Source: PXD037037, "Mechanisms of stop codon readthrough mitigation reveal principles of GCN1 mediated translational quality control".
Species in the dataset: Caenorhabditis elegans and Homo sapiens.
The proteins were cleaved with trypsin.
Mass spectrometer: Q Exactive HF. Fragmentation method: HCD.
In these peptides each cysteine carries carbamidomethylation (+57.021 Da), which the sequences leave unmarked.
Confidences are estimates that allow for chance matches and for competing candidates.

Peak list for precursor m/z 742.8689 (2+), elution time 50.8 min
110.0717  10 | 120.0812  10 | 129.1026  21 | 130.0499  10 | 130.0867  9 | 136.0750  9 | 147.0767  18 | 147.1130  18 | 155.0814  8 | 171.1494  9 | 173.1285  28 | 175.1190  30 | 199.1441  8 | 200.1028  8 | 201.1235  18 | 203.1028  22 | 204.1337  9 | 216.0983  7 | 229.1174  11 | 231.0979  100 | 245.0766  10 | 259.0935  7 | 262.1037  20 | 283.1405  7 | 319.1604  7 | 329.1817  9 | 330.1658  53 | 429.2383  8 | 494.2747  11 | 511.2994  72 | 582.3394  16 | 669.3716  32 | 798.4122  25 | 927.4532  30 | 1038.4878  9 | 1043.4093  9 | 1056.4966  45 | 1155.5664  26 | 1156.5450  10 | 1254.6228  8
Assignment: TEVVEEESAPPAAR
Estimated probability: 99%
Chemical formula: C62H101N17O25; Calculated mass: 1483.7155 Da; Precursor mass error: +5.2 ppm; Bonds covered: 9 of 13; Measured neutral mass: 1483.723 Da
Assignments:
171.1494  internal VV-CO
175.1190  y1+
199.1441  internal VV
201.1235  internal EV-CO
203.1028  a2+
229.1174  internal EV
231.0979  b2+
259.0935  internal EE
330.1658  b3+
429.2383  b4+
494.2747  y5-NH3+
511.2994  y5+
582.3394  y6+
669.3716  y7+
798.4122  y8+
927.4532  y9+
1038.4878  y10-H2O+
1056.4966  y10+
1155.5664  y11+
1254.6228  y12+